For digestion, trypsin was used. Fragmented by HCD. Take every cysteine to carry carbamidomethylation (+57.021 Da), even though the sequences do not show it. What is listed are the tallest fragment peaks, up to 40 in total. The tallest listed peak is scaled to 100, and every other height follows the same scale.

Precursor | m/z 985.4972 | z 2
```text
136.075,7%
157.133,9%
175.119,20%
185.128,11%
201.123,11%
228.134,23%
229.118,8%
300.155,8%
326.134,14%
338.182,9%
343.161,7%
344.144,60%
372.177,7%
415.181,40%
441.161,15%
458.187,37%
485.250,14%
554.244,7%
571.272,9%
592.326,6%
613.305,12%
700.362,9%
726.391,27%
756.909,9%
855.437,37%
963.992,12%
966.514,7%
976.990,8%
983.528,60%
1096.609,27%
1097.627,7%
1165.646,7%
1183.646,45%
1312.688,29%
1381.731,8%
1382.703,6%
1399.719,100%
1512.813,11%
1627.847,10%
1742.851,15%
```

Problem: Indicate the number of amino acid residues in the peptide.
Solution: 16 residues.

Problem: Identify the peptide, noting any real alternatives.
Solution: (carb)-ALDDISESIKELQFYR
Confidence: confident, 99%

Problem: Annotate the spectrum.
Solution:
1399.719,y11
344.144,int. LDD
983.528,y7
1183.646,y9
855.437,y6
458.187,b4
1312.688,y10
726.391,y5
1096.609,y8
228.134,b2
175.119,y1
1742.851,y14
485.250,y3
613.305,y4
1512.813,y12
201.123,int. IS
700.362,y11++
338.182,y2
571.272,b5
756.909,y12++
976.990,precursor-NH3++
229.118,int. LD
343.161,b3
136.075,immonium Y
1382.703,y11-NH3
592.326,y9++

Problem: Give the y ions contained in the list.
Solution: y1, y2, y3, y4, y5, y6, y7, y8, y9, y10, y11, y12 and y14.

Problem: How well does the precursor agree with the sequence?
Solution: The error is +0.3 ppm relative to the theoretical m/z of 985.4969.

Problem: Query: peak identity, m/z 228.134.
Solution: That's b2 at m/z 228.134, in other words the first 2 residues (AL), charge 1+.